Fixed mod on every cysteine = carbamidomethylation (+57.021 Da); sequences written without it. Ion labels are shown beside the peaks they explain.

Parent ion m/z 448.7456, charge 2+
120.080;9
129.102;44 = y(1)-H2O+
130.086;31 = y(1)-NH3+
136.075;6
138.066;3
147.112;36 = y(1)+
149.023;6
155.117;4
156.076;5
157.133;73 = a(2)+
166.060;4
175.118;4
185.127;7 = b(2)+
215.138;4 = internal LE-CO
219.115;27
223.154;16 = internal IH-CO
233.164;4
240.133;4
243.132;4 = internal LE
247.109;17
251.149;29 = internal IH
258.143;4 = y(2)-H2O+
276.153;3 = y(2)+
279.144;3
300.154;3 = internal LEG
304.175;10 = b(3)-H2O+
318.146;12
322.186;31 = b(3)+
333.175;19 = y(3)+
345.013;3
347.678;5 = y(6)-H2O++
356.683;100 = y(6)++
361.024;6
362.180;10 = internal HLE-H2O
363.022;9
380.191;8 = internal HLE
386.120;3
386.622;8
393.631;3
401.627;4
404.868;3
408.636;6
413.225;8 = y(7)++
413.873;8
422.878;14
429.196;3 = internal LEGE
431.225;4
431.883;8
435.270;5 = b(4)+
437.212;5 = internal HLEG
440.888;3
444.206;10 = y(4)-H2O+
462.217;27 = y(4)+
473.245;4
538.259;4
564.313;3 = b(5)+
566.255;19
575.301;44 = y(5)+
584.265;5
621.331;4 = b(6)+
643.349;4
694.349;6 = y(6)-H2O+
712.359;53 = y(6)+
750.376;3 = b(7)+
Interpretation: AIHLEGEK (prob. 0.99)
Chemical formula: C39H65N11O13; Precursor error: +0.4 ppm; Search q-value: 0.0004; Precursor neutral mass: 895.477 Da; Residues the ladder does not order: none

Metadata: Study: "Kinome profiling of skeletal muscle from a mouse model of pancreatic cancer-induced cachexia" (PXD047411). Sample from Mus musculus. Protein digestion was performed with trypsin. Fragmentation was carried out by HCD, with Q Exactive HF as the instrument.